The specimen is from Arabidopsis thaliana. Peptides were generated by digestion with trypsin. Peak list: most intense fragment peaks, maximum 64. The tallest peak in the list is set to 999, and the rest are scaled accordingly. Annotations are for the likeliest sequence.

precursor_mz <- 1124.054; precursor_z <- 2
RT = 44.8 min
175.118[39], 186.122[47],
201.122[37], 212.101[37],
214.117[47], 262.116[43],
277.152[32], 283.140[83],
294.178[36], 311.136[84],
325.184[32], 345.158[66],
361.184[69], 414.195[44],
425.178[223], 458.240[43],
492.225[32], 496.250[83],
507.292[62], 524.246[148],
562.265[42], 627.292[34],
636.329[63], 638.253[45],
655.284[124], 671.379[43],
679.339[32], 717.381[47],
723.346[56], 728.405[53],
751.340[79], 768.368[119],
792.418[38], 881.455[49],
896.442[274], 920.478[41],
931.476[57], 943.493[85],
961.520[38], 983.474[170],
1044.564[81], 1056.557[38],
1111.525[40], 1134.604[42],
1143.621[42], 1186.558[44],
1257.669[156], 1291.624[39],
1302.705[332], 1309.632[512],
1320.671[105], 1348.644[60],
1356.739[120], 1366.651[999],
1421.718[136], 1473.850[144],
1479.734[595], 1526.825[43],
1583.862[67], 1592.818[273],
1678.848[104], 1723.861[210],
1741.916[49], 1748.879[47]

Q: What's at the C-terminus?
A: Lysine, K.

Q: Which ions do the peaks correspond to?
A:
186.122 NV-CO internal
214.117 NV internal
262.116 FN internal
277.152 y2-NH3
283.140 a2
294.178 y2
311.136 b2
345.158 NVM internal
361.184 FNV internal
414.195 PTQS internal
425.178 b3
458.240 NVMI internal
492.225 FNVM internal
496.250 a4
507.292 y5
524.246 b4
627.292 a5
636.329 y6
638.253 b5-NH3
655.284 b5
751.340 b6-NH3
768.368 b6
881.455 b7
896.442 y8
983.474 y9
1111.525 y10
1291.624 y12-H2O
1309.632 y12
1348.644 y13-H2O
1366.651 y13
1479.734 y14
1592.818 y15
1723.861 y16

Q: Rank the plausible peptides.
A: YFNVMILGPTQSPYEGGVFK [0.90]

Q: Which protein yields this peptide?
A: Ubiquitin-conjugating enzyme E2 35 (UBC35, Q94A97), residues 36 to 55 (not unique: other genes encoding it, 1).